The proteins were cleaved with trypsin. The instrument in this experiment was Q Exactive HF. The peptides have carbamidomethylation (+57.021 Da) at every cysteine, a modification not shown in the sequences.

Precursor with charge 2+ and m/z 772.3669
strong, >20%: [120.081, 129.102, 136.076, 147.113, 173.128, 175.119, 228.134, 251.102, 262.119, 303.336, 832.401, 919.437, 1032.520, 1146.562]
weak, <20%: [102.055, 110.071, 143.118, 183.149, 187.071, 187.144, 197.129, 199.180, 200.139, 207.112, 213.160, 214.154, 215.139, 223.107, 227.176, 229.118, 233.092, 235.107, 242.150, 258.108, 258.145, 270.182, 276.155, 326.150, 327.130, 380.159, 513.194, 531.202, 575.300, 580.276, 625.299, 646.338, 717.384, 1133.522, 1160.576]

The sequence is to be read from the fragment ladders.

The precursor's neutral mass is 1542.719 Da, given m/z 772.3669 and charge 2+.

Take water plus a proton (19.018) as the start and read the y series from the C-terminus:
y1 147.113: +128.095 = K
y2 276.155: +129.042 = E
y ion 575.300: +299.145 = a gap, perhaps L/I + W
y ion 646.338: +71.038 = A
y ion 717.384: +71.046 = A
y ion 832.401: +115.017 = D
y ion 919.437: +87.036 = S
y ion 1032.520: +113.083 = L/I
y ion 1146.562: +114.042 = N
Beyond the last y ion, up to the whole peptide (MH+): 397.16 = residues left unassigned

b series (read from the N-terminus; start 1.007, a proton):
b2 251.102: +250.095 = a gap, perhaps S + Y
b ion 625.299: +374.197 = residues left unassigned

Given the precursor mass, the b ion at 251.102 and the y ion at 1146.562 break bonds that are 147.07 apart: F

These singly charged ions give only part of the sequence: [250.095]FNLSDAA[299.145]EK. Any L could be I.

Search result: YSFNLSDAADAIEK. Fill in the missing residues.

Gap 250.095 -> YS (250.095)
Gap 299.145 -> DAI (299.148)
Whole peptide: calculated 1542.720 Da, measured 1542.719.

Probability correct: 0.99
Identified fragments: imm E (102.055); imm F (120.081); y1-H2O (129.102); imm Y (136.076); y1 (147.113); int(DA) (187.071); int(NL-CO) (200.139); int(SF-CO) (207.112); a2 (223.107); int(NL) (228.134); b2-H2O (233.092); int(SF) (235.107); b2 (251.102); int(DAA) (258.108); y2-H2O (258.145); int(FN) (262.119); y2 (276.155); b3-H2O (380.159); y5 (575.300); b5 (625.299); y6 (646.338); y7 (717.384); y8 (832.401); y9 (919.437); y10 (1032.520); y11 (1146.562)